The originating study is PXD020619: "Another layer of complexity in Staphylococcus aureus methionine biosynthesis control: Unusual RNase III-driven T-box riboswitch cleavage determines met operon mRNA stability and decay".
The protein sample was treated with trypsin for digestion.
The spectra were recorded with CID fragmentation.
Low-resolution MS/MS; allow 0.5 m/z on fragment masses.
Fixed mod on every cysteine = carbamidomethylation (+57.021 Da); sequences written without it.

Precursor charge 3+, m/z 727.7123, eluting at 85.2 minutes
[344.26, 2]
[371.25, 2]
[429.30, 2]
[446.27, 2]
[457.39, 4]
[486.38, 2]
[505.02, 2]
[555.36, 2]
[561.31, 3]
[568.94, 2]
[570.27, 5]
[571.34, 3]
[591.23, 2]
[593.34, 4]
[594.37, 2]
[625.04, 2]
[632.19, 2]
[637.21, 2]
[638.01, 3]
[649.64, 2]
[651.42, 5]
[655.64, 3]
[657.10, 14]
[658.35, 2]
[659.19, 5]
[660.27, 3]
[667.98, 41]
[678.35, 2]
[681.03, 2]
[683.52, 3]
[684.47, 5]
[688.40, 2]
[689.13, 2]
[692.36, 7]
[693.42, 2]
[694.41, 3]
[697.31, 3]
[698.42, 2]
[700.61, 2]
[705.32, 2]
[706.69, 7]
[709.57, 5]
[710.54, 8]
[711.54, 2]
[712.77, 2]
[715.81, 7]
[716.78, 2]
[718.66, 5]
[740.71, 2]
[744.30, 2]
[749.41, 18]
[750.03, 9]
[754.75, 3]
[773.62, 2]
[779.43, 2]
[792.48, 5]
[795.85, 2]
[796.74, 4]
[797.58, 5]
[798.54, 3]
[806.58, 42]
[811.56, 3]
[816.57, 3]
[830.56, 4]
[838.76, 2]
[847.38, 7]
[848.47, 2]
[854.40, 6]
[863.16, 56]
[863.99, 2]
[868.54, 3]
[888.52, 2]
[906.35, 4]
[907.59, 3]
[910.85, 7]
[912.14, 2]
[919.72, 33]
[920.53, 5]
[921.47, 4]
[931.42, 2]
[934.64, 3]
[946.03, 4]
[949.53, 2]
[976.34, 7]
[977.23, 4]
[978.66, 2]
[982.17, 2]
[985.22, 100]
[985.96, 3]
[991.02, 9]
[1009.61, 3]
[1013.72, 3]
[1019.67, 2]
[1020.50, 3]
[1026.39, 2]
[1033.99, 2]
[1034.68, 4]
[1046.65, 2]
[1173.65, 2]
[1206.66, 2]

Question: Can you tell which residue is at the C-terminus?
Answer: Lysine, i.e. K.

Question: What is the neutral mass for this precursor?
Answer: 2180.115 Da; that is (m/z − 1.00728) times 3.

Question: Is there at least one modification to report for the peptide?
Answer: Yes, the following: a heavy SILAC label on K19.

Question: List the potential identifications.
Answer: VIMILNYPNNPTGYTPTHK(+8.01)
Confidence in the match: confident, 99%

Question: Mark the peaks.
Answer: {"811.56": "y(7)", "1009.61": "y(9) +PT", "667.98": "y(12)^2 +PNN", "749.41": "y(13)^2 +Y", "806.58": "y(14)^2 +N", "863.16": "y(15)^2 +L", "919.72": "y(16)^2 +I", "985.22": "y(17)^2 +M", "657.10": "y(17)^3", "344.26": "b(3) +VIM", "570.27": "b(5) +IL", "684.47": "b(6) +N", "847.38": "b(7) +Y", "571.34": "b(5)+i", "848.47": "b(7)+i"}

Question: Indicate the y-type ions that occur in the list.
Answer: y7, y9, y12, y13, y14, y15, y16 and y17.